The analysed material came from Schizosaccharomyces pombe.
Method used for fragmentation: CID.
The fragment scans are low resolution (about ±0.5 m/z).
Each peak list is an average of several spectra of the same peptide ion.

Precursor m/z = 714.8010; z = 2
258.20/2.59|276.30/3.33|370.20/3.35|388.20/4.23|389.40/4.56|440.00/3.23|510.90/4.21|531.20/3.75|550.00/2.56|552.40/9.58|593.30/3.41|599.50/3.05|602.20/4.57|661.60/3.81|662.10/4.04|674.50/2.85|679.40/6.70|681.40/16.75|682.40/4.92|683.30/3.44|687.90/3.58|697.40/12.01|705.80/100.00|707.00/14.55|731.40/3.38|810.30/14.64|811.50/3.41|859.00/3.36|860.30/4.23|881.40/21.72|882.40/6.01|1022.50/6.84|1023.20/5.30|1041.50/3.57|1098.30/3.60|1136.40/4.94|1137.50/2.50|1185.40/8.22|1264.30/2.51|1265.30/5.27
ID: QDSGC[Carbamidomethyl]AEEYIEK (firm, 99%)
Mods: carbamidomethylation on C5
Chemical formula: C58H89N15O25S
Cleavages seen: 9 of 11
Source protein: Probable nicotinate phosphoribosyltransferase (SPAC1486.06, Q9UTK3)
Protein positions: 289-300
Taxon: Schizosaccharomyces pombe
Order not shown by the fragments: Q1-D2, E11-K12
Peak assignments:
258.20/2.59 (y2-H2O)|276.30/3.33 (y2)|370.20/3.35 (b4-H2O)|388.20/4.23 (b4)|389.40/4.56 (y3)|440.00/3.23 (?)|510.90/4.21 (?)|531.20/3.75 (b5-NH3)|550.00/2.56 (y9 2+)|552.40/9.58 (y4)|593.30/3.41 (y10 2+)|599.50/3.05 (?)|602.20/4.57 (b6-NH3)|661.60/3.81 (?)|662.10/4.04 (?)|674.50/2.85 (?)|679.40/6.70 (?)|681.40/16.75 (y5)|682.40/4.92 (y5 13C)|683.30/3.44 (?)|687.90/3.58 (?)|697.40/12.01 (?)|705.80/100.00 (p-H2O 2+)|707.00/14.55 (?)|731.40/3.38 (b7-NH3)|810.30/14.64 (y6)|811.50/3.41 (?)|859.00/3.36 (?)|860.30/4.23 (b8-NH3)|881.40/21.72 (y7)|882.40/6.01 (y7 13C)|1022.50/6.84 (b9-H2O)|1023.20/5.30 (?)|1041.50/3.57 (y8)|1098.30/3.60 (?)|1136.40/4.94 (b10-NH3)|1137.50/2.50 (b10-NH3 13C)|1185.40/8.22 (y10)|1264.30/2.51 (?)|1265.30/5.27 (?)